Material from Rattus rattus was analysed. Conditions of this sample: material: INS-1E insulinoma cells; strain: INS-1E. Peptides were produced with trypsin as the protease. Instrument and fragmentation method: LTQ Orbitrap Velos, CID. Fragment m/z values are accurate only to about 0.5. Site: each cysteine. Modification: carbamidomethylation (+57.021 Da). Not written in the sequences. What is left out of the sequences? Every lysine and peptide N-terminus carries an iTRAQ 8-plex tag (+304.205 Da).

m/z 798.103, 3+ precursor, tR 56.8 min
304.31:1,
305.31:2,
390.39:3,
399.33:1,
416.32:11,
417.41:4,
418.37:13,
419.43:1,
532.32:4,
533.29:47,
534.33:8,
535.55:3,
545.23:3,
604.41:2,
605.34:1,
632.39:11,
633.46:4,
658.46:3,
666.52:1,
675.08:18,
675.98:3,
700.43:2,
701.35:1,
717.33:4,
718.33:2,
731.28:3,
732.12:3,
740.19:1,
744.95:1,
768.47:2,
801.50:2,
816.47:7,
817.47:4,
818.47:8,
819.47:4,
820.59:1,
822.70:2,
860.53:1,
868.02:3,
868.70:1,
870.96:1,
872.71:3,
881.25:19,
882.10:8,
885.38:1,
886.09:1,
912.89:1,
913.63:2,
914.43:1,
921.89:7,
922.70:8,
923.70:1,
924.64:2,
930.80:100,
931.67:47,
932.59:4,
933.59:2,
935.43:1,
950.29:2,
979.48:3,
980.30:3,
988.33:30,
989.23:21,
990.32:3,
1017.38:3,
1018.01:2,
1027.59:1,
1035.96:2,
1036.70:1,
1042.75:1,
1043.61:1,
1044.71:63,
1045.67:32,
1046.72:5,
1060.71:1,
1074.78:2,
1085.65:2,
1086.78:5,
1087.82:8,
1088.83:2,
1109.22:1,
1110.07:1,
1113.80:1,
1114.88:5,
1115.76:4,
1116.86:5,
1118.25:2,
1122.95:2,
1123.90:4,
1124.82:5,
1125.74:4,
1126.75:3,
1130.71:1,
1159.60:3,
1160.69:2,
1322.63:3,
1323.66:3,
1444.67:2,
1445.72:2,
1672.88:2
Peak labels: 390.39 -> a1, 416.32 -> y4, 417.41 -> y4 isotope, 418.37 -> b1, 419.43 -> b1 isotope, 533.29 -> b2, 534.33 -> b2 isotope, 545.23 -> y5, 632.39 -> b3, 633.46 -> b3 isotope, 658.46 -> y6, 675.08 -> b9++, 818.47 -> y7, 819.47 -> y7 isotope, 868.02 -> b12++, 881.25 -> y15++, 913.63 -> y8-H2O, 914.43 -> y8-H2O isotope, 930.80 -> y16++, 988.33 -> y17++, 1044.71 -> y9, 1045.67 -> y9 isotope, 1159.60 -> y10, 1160.69 -> y10 isotope, 1322.63 -> y11, 1323.66 -> y11 isotope
Putative peptide: IDVPANRYDLLCLEGLAR
Estimated confidence: very high
PTMs: only the fixed ones
Calculated monoisotopic mass: 2391.2887 Da
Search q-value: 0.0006
Protein match: Phenylalanine--tRNA ligase beta subunit (Farsb, Q68FT7)
Position in protein: 65-82
Precursor neutral mass: 2391.287 Da
Residues the ladder does not order: P4-R7, G15-R18